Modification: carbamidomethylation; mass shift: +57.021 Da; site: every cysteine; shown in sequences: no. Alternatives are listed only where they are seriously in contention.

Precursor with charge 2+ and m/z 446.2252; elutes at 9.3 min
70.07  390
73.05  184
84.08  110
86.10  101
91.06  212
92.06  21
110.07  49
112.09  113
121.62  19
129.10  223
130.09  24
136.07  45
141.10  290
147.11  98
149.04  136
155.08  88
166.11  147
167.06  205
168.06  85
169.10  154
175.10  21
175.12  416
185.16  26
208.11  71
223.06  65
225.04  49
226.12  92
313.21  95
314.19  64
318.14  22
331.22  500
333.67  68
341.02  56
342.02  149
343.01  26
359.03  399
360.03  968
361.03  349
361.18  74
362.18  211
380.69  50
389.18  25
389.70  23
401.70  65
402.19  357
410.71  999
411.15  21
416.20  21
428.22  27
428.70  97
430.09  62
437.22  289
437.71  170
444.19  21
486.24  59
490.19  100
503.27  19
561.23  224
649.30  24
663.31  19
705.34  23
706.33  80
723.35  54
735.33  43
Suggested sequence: APGYGDRR
Conf.: 99%
Other candidates: none close
Modifications: none
Chemical formula: C37H58N14O12
Theoretical neutral mass: 890.4359 Da
Mass error: -0.0 ppm
Share of listed intensity explained: 54%
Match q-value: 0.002
Ions assigned: 175.12 y1+ +R; 331.22 y2+ +R; 503.27 y4+ +GD; 333.67 y5++ +Y; 362.18 y6++ +G; 410.71 y7++ +P; 169.10 b2+ +AP; 226.12 b3+ +G; 389.18 b4+ +Y; 561.23 b6+ +GD; 313.21 y2-H2O+; 314.19 y2-NH3+; 486.24 y4-NH3+; 649.30 y5-NH3+; 705.34 y6-H2O+; 401.70 y7-H2O++; 402.19 y7-NH3++; 208.11 b3-H2O+; 141.10 a2+; 437.22 prec-H2O++; 437.71 prec-NH3++; 155.08 int(PG); 318.14 int(PGY); 490.19 int(PGYGD); 70.07 imm. P; 112.09 imm. R-NH3; 136.07 imm. Y

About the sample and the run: The protease used was trypsin.